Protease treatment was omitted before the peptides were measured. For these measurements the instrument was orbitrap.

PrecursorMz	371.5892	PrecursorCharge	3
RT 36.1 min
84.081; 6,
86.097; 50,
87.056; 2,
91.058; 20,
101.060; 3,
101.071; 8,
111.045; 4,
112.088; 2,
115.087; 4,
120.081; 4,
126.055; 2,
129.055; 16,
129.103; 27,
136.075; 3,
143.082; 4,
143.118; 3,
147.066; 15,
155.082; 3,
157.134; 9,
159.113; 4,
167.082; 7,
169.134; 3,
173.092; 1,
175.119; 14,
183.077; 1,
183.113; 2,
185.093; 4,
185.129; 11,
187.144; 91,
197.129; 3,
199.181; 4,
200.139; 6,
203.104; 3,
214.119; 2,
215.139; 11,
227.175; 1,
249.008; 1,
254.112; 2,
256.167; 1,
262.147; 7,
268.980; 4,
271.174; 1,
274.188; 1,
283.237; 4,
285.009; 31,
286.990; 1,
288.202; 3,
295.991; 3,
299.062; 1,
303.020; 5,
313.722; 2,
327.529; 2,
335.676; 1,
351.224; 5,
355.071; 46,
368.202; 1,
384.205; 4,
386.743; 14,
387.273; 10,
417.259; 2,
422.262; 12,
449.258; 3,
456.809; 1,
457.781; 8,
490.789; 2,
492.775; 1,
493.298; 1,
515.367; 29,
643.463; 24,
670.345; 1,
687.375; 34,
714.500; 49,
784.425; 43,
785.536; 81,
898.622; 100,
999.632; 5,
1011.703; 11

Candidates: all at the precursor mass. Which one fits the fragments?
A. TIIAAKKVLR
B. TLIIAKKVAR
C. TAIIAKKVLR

A = TIIAAKKVLR.

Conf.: secure, 99%
Peaks accounted for: 84.081 is immonium K-NH3, 86.097 is immonium L/I, 112.088 is immonium R-NH3, 115.087 is int. AA-CO, 143.082 is int. AA, 157.134 is int. IA-CO, 175.119 is y1, 185.129 is int. IA, 187.144 is a2, 197.129 is b2-H2O, 199.181 is int. II-CO, 200.139 is int. AK, 215.139 is b2, 227.175 is int. II, 256.167 is int. IAA, 271.174 is y2-NH3, 288.202 is y2, 313.722 is y5-NH3++, 387.273 is y3, 515.367 is y4, 643.463 is y5, 714.500 is y6, 785.536 is y7, 898.622 is y8, 1011.703 is y9